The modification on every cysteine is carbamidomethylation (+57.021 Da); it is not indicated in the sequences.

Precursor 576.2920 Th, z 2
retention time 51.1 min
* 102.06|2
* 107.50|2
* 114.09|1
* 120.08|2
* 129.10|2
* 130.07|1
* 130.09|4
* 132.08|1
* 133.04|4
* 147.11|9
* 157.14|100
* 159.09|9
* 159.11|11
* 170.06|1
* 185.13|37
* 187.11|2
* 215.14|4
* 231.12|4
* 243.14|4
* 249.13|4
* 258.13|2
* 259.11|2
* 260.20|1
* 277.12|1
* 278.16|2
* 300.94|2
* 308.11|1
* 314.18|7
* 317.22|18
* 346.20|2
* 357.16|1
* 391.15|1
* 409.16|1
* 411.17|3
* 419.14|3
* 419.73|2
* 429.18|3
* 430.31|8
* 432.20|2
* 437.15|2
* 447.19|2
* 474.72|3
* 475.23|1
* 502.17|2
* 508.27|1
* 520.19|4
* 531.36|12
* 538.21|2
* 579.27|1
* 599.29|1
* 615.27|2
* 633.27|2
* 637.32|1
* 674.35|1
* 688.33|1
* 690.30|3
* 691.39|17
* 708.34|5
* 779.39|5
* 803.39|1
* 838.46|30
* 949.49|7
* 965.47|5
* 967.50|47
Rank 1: SVWAAEMVMK
P(correct): 0.90
Runners-up: nothing close
Chemical formula: C51H82N12O14S2
Precursor error: +15.6 ppm
Matched intensity: 15%
Bonds covered: 7 of 9
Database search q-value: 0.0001
Protein: Alanine dehydrogenase (ald, A0AAW9JKQ8)
Location: 63-72
Measured neutral mass: 1150.569 Da
Fragment assignments: Imm-E 102.06, y(1)-H2O 129.10, y(1)-NH3 130.09, y(1) 147.11, Imm-W 159.09, a(2) 159.11, b(2) 187.11, y(2) 278.16, y(8)-NH3++ 474.72, y(4) 508.27, y(5) 637.32, y(6) 708.34, y(7) 779.39, y(8) 965.47

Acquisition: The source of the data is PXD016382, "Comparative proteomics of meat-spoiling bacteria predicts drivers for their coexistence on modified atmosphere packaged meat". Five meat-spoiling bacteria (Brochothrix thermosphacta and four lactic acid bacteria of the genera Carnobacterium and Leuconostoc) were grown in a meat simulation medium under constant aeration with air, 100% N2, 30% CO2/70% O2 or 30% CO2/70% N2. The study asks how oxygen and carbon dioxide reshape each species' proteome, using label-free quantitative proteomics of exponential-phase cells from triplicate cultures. Sample details: material: bacterial cells; medium: meat simulation medium; time: exponential growth phase. Enzyme: trypsin. Run on Q Exactive HF-X, fragmented with HCD.